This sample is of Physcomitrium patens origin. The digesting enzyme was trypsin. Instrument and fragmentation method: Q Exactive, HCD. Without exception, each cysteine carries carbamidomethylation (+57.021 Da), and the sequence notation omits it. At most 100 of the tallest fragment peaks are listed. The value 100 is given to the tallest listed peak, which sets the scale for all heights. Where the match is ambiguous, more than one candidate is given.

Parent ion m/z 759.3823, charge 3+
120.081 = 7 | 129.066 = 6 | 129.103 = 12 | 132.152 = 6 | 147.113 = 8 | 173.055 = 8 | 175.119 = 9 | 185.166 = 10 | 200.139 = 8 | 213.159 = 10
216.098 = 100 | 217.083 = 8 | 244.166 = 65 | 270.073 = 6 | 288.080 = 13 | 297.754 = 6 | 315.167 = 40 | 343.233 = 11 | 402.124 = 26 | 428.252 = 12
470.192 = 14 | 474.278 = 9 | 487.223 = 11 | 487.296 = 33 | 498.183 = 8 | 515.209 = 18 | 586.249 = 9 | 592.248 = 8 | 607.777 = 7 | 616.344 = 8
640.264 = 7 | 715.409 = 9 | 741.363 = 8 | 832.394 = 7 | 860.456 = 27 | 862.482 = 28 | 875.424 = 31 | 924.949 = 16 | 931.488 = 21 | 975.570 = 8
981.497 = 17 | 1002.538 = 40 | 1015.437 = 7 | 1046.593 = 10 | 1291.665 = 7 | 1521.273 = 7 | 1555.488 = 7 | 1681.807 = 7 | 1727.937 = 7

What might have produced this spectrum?
TNVLVSEENEDAIFVEPSKR (secure)

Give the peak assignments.
mz,ion
120.081,immonium F
175.119,y1
185.166,int(VL-CO)
213.159,int(VL)
216.098,b2
217.083,int(SE)
315.167,b3
428.252,b4
487.296,y4
616.344,y5
715.409,y6
862.482,y7
875.424,y15++
924.949,y16++
975.570,y8
981.497,y17++
1046.593,y9